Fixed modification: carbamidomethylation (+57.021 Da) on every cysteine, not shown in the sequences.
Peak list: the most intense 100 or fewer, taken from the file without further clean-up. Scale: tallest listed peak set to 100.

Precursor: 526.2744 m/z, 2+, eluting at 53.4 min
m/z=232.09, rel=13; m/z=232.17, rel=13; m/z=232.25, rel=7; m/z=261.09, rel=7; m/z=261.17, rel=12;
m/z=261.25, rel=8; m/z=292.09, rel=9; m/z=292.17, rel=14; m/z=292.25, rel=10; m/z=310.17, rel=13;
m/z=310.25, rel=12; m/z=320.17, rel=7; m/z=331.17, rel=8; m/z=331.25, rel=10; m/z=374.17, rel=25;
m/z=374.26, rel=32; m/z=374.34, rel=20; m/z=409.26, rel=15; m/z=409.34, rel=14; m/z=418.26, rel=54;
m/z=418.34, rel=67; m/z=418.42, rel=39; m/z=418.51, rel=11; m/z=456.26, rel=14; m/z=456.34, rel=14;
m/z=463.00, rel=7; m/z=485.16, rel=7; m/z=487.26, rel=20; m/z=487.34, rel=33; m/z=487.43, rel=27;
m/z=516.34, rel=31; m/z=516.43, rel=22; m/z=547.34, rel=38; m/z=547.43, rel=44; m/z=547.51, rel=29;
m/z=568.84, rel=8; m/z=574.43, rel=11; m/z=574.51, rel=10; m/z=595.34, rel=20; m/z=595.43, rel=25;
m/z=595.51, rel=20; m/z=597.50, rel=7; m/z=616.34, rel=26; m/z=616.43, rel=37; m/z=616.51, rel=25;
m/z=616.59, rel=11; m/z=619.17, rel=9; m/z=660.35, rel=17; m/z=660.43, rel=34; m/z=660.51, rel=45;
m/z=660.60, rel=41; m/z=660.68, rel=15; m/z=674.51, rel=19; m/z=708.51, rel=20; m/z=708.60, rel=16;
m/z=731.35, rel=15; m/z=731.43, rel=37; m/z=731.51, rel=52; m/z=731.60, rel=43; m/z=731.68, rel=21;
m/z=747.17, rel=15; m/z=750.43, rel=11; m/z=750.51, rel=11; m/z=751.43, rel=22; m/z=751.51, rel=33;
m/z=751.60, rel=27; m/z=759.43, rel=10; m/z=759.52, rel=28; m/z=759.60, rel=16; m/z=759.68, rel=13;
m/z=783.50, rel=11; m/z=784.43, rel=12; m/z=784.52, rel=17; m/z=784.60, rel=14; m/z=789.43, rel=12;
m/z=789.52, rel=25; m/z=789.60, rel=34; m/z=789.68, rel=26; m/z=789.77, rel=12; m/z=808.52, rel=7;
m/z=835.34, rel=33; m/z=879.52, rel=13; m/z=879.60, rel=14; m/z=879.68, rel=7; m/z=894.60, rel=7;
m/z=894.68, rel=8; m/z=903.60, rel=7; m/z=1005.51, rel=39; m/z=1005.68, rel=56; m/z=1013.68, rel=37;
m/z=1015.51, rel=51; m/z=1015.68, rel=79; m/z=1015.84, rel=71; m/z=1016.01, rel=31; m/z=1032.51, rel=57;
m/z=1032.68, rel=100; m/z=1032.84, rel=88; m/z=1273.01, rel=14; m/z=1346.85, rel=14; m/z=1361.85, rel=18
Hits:
- EYVLESVGR, probability 90%
Precursor mass error: -0.3 ppm; Bonds covered: 6 of 8; Protein: Dihydrolipoyl dehydrogenase (lpdA, A0AAE2EIN0); Residues: 388-396; Observed mass: 1050.534 Da; Order taken from the database: E1-Y2, G8-R9
Peak identities: 232.17 y2, 331.25 y3, 374.26 b3-H2O, 418.34 y4, 487.34 b4-H2O, 547.43 y5, 616.43 b5-H2O, 660.51 y6, 759.52 y7

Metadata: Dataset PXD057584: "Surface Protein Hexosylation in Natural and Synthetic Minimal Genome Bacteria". Species listed for the study: Mycoplasmoides genitalium G37 and Mycoplasma mycoides subsp. capri str. GM12. Sample details: strain: JCVI-Syn3A; material: membrane-enriched cell fraction; genotype: synthetic minimal genome; medium: SP4 medium with 3 mg/mL maltose; time: stationary phase; extract: trypsin/Lys-C digest, C18 cleanup. The digest was prepared with trypsin. Tandem mass spectra were obtained on LTQ Orbitrap Velos Pro. Fragment tolerance: 0.5 m/z.